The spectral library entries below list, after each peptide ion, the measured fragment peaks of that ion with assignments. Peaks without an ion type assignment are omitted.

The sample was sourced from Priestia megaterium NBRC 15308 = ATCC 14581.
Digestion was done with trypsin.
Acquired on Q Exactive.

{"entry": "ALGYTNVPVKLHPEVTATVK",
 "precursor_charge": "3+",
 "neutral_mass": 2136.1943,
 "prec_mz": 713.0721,
 "data": [[147.1125, 171, "y1"], [157.1336, 906, "a2"], [169.1333, 161, "internal-VP-CO"], [185.1286, 356, "b2"], [193.0970, 288, "internal-GY-CO"], [197.1286, 121, "internal-VP"], [216.0972, 355, "internal-TN"], [221.0918, 164, "internal-GY"], [227.1016, 104, "internal-PE"], [242.1498, 340, "b3"], [246.1814, 110, "y2"], [251.1501, 56, "internal-LH"], [315.1666, 125, "internal-TNV"], [325.2221, 227, "internal-PVK"], [326.1711, 235, "internal-PEV"], [347.2299, 113, "y3"], [418.2635, 59, "y4"], [422.7399, 84, "y8²⁺"], [436.1823, 70, "internal-GYTN"], [438.3057, 131, "internal-PVKL"], [575.3679, 211, "internal-PVKLH"], [618.3772, 139, "y6"], [826.4668, 61, "y8-H2O"], [844.4793, 999, "y8"], [963.5193, 138, "y9-H2O"], [981.5367, 190, "y9"], [1094.6187, 117, "y10"], [1418.8293, 682, "y13"]]}
Confidence: near certain, 99%